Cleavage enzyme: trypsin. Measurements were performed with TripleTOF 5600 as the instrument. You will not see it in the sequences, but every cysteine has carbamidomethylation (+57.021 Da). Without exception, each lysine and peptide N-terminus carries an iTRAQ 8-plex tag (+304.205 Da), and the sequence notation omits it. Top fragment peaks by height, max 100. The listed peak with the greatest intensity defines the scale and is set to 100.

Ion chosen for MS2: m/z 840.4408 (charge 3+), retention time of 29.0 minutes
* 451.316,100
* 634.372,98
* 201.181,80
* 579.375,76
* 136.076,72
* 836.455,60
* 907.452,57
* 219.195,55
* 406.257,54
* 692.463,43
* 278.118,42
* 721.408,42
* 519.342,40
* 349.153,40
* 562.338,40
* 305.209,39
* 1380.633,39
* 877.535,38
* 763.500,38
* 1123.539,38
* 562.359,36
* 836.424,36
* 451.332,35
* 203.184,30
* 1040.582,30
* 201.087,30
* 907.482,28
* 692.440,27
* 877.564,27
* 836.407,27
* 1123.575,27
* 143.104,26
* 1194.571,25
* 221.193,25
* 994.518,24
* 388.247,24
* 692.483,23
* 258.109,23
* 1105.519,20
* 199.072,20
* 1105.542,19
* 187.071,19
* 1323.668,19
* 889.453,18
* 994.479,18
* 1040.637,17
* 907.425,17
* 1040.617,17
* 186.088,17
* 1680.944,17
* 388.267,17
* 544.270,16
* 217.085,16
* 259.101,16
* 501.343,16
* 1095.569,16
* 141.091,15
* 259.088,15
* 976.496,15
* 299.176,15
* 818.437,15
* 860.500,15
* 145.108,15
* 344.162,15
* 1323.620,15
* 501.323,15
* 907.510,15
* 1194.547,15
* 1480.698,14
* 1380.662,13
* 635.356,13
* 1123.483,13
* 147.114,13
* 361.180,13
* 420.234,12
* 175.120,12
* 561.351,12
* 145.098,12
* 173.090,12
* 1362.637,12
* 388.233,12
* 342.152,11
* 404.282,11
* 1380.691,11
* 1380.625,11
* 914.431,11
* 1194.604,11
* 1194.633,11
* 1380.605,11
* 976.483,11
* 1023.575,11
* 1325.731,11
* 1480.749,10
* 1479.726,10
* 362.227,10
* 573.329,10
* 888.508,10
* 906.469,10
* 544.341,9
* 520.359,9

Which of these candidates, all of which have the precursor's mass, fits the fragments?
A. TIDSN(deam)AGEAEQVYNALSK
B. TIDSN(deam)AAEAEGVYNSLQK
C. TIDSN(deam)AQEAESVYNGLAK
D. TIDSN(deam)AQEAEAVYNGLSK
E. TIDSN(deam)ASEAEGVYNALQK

TIDSN(deam)ASEAEGVYNALQK, option E. Number of matched b and y ions: 7 for A, 9 for B, 8 for C, 7 for D and 19 for E.

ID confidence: near certain, 99%
Explained peaks: y1 451.316; b3 634.372; y2 579.375; imm. Y 136.076; b1 406.257; y3 692.463; b4 721.408; b2 519.342; whole tag 305.209; b11 1380.633; y5 877.535; y4 763.500; b8 1123.539; y2-NH3 562.359; b5 836.424; internal EA 201.087; b6 907.482; b9 1194.571; b7 994.518; internal AEG 258.109; b8-H2O 1105.542; internal N(deam)A 187.071; b6-H2O 889.453; y6 1040.617; internal NA 186.088; b2-H2O 501.343; y5-NH3 860.500; b10 1323.620; internal EA-CO 173.090; b11-H2O 1362.637; b7-H2O 976.483; y6-NH3 1023.575; y9 1325.731; b12 1479.726